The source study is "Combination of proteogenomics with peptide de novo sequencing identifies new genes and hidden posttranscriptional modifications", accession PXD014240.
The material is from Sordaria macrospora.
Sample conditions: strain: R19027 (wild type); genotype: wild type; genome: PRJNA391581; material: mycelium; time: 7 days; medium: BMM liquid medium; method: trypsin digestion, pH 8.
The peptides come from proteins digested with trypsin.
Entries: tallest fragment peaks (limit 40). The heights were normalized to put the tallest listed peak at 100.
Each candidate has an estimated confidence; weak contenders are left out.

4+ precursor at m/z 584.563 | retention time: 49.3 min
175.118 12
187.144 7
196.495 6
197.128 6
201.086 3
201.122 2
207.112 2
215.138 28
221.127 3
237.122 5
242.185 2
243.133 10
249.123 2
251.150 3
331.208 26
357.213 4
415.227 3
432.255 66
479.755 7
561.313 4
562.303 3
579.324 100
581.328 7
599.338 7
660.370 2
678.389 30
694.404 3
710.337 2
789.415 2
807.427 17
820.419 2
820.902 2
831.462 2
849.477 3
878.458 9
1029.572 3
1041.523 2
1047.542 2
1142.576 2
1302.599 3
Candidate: EIIKDLHTDKTYAEVFTGVR (confidence 0.99)
Mods: none
Molecular formula: C105H167N27O33
Calculated mass: 2334.2220 Da
Explained intensity: 89%
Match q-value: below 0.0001
Protein: nicotinate phosphoribosyltransferase (SMACR_01330, A0A8S8ZW58)
Precursor neutral mass: 2334.223 Da
Order not fixed by the main ion series: E1-I2, I3-D5, L6-H7, T8-K10, G18-V19
Assigned peaks: 175.118 y1, 201.086 internal AE, 215.138 a2, 221.127 internal FT-28, 242.185 internal IK, 243.133 b2, 249.123 internal FT, 251.150 internal LH, 331.208 y3, 357.213 internal IKD, 415.227 y4-17, 432.255 y4, 561.313 y5-18, 562.303 y5-17, 579.324 y5, 581.328 b5-18, 599.338 b5, 678.389 y6, 694.404 b6-18, 789.415 y7-18, 807.427 y7, 820.419 b14-18^2, 820.902 b14-17^2, 831.462 b7-18, 849.477 b7, 878.458 y8, 1041.523 y9, 1047.542 b9-18, 1142.576 y10